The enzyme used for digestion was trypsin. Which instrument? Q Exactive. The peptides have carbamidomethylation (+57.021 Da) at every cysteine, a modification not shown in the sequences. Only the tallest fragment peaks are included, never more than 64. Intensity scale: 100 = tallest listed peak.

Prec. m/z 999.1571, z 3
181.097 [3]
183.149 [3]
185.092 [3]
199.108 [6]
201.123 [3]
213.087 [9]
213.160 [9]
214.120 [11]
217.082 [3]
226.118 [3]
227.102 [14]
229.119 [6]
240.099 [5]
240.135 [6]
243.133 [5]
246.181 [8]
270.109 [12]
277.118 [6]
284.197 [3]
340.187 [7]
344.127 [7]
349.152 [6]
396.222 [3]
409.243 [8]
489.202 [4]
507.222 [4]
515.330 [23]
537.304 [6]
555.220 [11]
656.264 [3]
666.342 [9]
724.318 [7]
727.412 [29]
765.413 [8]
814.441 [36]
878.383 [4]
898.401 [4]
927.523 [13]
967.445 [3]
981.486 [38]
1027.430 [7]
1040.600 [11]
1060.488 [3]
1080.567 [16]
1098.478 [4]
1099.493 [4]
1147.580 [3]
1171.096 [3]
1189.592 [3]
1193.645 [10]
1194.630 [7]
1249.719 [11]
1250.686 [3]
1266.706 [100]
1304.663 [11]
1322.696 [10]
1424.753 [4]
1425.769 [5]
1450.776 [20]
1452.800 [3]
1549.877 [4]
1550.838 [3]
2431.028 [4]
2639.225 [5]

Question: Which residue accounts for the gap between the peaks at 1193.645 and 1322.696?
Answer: A gap of 129.051 fits glutamate (E), residue mass 129.043.

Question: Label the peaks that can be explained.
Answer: y2 +VK at 246.181, y3 +Y at 409.243, y4 +Q at 537.304, y5 +E at 666.342, y6 +V at 765.413, y8 +SE at 981.486, y9 +V at 1080.567, y10 +I at 1193.645, y11 +E at 1322.696, y12 +K at 1450.776, y13 +V at 1549.877, b3 +MPD at 344.127, b7 at 656.264, b9 +LE at 898.401, b10 +E at 1027.430, b11 +A at 1098.478, y11-H2O at 1304.663, internal-PDG at 270.109, internal-AYN at 349.152

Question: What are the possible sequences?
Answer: {"MPDGPSALEEAYNAVKEIVSEVEQYVK": "confident, 99%"}
Further peaks fit a co-eluting peptide: AAAMSSLMDVTLLVVASAPELLSPDLVQR (3+, m/z 999.87): b3 at 214.120, y4 at 515.330, y6 at 727.412, y7 at 814.441, y8 at 927.523, y11 at 1266.706